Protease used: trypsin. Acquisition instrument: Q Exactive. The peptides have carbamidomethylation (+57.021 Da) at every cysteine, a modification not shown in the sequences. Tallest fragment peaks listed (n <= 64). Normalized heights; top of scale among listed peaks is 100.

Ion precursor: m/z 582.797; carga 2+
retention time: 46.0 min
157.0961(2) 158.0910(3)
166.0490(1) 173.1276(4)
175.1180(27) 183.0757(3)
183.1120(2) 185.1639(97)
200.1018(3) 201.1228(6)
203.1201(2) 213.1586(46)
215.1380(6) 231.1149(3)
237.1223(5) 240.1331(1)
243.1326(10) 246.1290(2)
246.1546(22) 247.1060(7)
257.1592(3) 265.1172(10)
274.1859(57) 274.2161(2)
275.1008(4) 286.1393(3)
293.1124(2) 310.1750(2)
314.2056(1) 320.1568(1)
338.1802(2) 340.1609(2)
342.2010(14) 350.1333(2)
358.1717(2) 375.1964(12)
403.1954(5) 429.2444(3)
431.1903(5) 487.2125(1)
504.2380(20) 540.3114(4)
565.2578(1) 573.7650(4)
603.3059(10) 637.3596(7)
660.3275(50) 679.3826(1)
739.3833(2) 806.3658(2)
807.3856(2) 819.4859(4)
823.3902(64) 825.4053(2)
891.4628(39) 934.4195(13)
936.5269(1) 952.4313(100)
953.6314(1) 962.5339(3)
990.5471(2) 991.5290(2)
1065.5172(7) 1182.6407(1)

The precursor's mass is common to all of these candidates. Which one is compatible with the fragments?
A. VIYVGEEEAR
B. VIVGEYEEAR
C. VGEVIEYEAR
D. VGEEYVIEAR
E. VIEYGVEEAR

Which one? E, VIEYGVEEAR.

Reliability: 0.99
Fragment matches:
m/z 157.0961: internal GV
m/z 158.0910: y1-NH3
m/z 175.1180: y1
m/z 185.1639: a2
m/z 213.1586: b2
m/z 215.1380: internal IE-CO
m/z 243.1326: internal IE
m/z 246.1546: y2
m/z 265.1172: internal EY-CO
m/z 275.1008: internal EY-H2O
m/z 286.1393: internal GVE
m/z 293.1124: internal EY
m/z 314.2056: a3
m/z 320.1568: internal YGV
m/z 342.2010: b3
m/z 350.1333: internal EYG
m/z 358.1717: y3-NH3
m/z 375.1964: y3
m/z 403.1954: y7-H2O++
m/z 487.2125: y4-NH3
m/z 504.2380: y4
m/z 603.3059: y5
m/z 660.3275: y6
m/z 806.3658: y7-NH3
m/z 823.3902: y7
m/z 934.4195: y8-H2O
m/z 952.4313: y8
m/z 1065.5172: y9